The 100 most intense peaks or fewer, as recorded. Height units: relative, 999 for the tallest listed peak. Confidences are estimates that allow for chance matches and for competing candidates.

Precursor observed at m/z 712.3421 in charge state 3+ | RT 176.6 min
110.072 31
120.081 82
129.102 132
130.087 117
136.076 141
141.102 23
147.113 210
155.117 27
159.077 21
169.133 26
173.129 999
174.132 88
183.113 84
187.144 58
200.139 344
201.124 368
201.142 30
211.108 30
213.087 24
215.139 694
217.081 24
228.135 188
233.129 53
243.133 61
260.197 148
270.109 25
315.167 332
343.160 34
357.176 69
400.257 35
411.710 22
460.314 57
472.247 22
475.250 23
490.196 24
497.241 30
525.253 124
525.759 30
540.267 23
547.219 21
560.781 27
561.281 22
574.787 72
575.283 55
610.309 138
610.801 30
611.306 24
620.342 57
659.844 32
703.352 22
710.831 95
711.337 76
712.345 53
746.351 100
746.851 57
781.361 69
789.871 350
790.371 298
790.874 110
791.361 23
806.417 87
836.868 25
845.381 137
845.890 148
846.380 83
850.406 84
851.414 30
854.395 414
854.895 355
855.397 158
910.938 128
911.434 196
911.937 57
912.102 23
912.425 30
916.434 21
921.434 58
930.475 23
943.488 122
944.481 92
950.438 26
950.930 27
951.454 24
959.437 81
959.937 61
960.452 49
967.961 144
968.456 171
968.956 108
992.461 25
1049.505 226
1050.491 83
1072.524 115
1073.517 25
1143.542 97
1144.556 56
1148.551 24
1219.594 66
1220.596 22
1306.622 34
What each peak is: 147.113 y1 +K, 260.197 y2 +L, 187.144 y3 2+ +L, 460.314 y4 +S, 620.342 y5 +C(cam), 806.417 y6 +W, 943.488 y7 +H, 472.247 y7 2+, 1072.524 y8 +E, 1143.542 y9 +A, 1306.622 y10 +Y, 746.351 y12 2+ +AN, 789.871 y13 2+ +S, 854.395 y14 2+ +E, 910.938 y15 2+ +I, 967.961 y16 2+ +N, 201.124 b2 +SL, 315.167 b3 +N, 992.461 b9, 129.102 y1-H2O, 130.087 y1-NH3, 781.361 y13-NH3 2+, 845.381 y14-H2O 2+, 959.437 y16-NH3 2+, 183.113 b2-H2O, 540.267 b5-NH3, 173.129 a2, 712.345 precursor 3+, 159.077 internal-SA, 200.139 internal-LN-CO, 215.139 internal-IE-CO, 217.081 internal-ES, 228.135 internal-LN, 243.133 internal-IE, 357.176 internal-NIE, 110.072 imm(H), 136.076 imm(Y), 174.132 a2 13C, 201.142 internal-LN-CO 13C, 746.851 y12 2+ 13C, 790.371 y13 2+ 13C, 790.874 y13 2+ 13C2, 845.890 y14-H2O 2+ 13C, 854.895 y14 2+ 13C, 855.397 y14 2+ 13C2, 911.434 y15 2+ 13C, 911.937 y15 2+ 13C2, 959.937 y16-NH3 2+ 13C, 968.456 y16 2+ 13C, 968.956 y16 2+ 13C2
Peptide call: SLNIESANYAEHWC(cam)SLLK
How sure: 0.90
Formula: C94H143N25O30S
Calculated monoisotopic mass: 2134.0153 Da
Error: -5.1 ppm
Neutral mass: 2134.004 Da

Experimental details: Taxonomy: Homo sapiens. Recorded for this sample: material: colorectal tissue, microdissected cells (FFPE); clinical group: normal mucosa. Acquired with HCD fragmentation.